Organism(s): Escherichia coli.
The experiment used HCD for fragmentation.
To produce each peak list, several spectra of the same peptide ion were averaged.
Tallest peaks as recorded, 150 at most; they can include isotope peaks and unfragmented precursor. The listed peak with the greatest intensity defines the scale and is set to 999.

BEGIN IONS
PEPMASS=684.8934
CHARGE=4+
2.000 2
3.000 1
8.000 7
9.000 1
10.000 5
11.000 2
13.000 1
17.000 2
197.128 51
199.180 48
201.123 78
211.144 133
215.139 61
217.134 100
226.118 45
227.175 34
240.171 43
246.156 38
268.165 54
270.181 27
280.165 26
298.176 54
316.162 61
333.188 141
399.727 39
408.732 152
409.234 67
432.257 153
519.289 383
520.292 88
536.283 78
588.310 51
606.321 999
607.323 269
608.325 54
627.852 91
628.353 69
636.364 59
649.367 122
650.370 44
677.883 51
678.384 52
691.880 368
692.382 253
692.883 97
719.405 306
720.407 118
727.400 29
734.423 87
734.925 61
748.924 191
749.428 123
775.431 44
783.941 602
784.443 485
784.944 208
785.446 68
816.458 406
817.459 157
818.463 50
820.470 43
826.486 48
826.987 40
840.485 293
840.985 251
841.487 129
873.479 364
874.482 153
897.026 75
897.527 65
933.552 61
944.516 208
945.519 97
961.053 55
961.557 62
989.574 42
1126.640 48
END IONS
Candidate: LGVEHLVALGHQQIALLAGPLSSVSAR
Estimated probability: 99%
Other contenders: n/a
PTMs: none
Formula: C122H206N36O35
Theoretical neutral mass: 2735.5446 Da
Explained intensity: 89%
Protein: Lactose operon repressor (lacI, P03023)
Residues: 169-195
Organism: Escherichia coli
Residues whose order the peaks leave open: L1-V3, E4-H5, V7-G10, I14-A15, A26-R27
Peaks accounted for:
* 199.180 = internal LL-CO
* 201.123 = internal LS
* 211.144 = internal PL
* 226.118 = internal AGP
* 227.175 = internal LL
* 246.156 = y2
* 268.165 = internal GPL
* 270.181 = b3
* 280.165 = internal PLS-H2O
* 298.176 = internal PLS
* 316.162 = y3-NH3
* 333.188 = y3
* 399.727 = y8-H2O(2+)
* 408.732 = y8(2+)
* 409.234 = y8(2+)+i
* 432.257 = y4
* 519.289 = y5
* 520.292 = y5+i
* 536.283 = b5
* 588.310 = y6-H2O
* 606.321 = y6
* 607.323 = y6+i
* 608.325 = y6+2i
* 627.852 = b12(2+)
* 628.353 = b12(2+)+i
* 649.367 = b6
* 650.370 = b6+i
* 691.880 = b13(2+)
* 692.382 = b13(2+)+i
* 692.883 = b13(2+)+2i
* 719.405 = y7
* 720.407 = y7+i
* 734.423 = y22(3+)
* 775.431 = b15-NH3(2+)
* 783.941 = b15(2+)
* 784.443 = b15(2+)+i
* 784.944 = b15(2+)+2i
* 785.446 = b15(2+)+3i
* 816.458 = y8
* 817.459 = y8+i
* 818.463 = y8+2i
* 840.485 = b16(2+)
* 840.985 = b16(2+)+i
* 841.487 = b16(2+)+2i
* 873.479 = y9
* 874.482 = y9+i
* 897.026 = b17(2+)
* 897.527 = b17(2+)+i
* 944.516 = y10
* 945.519 = y10+i
* 961.053 = b19(2+)
* 961.557 = b19(2+)+i
* 989.574 = b10
* 1126.640 = b11